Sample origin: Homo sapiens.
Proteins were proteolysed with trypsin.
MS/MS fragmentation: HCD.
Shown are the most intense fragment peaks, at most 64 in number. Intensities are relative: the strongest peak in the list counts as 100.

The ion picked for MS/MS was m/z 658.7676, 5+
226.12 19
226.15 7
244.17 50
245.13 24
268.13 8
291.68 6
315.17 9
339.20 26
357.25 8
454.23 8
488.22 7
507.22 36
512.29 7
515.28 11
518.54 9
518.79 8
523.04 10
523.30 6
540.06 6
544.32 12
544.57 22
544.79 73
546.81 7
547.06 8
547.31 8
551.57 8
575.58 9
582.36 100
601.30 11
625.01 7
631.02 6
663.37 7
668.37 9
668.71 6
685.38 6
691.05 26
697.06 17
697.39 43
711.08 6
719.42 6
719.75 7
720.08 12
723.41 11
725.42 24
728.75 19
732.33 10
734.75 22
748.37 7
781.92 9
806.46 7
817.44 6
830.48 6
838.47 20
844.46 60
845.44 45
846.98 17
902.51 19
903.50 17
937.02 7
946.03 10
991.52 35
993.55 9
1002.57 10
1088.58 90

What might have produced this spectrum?
AKDTVYTKGRVM[Oxidation]PVLKSPTIPFFDPQIPK (confidence 0.99)

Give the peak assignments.
internal PQ	226.12
y2-H2O	226.15
y2	244.17
internal PF	245.13
y5^2+	291.68
b3	315.17
internal PQI	339.20
y3	357.25
internal DPQI	454.23
internal FDPQ	488.22
internal PFFD	507.22
b5	515.28
y9^2+	544.79
y5	582.36
b17^3+	631.02
b18^3+	663.37
y18^3+	691.05
b19^3+	697.06
y6	697.39
internal PFFDPQ	732.33
b20^3+	734.75
b14^2+	781.92
b15^2+	838.47
y7	844.46
b16^2+	902.51
b17-H2O^2+	937.02
b17^2+	946.03
y8	991.52
y9	1088.58

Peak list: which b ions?
b3, b5, b14, b15, b16, b17, b18, b19 and b20.

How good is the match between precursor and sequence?
Calculated m/z: 658.7662; error: +2.2 ppm.

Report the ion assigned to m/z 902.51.
Peak at m/z 902.51, assigned b16^2+: the first 16 residues (AKDTVYTKGRVMPVLK), charge 2+.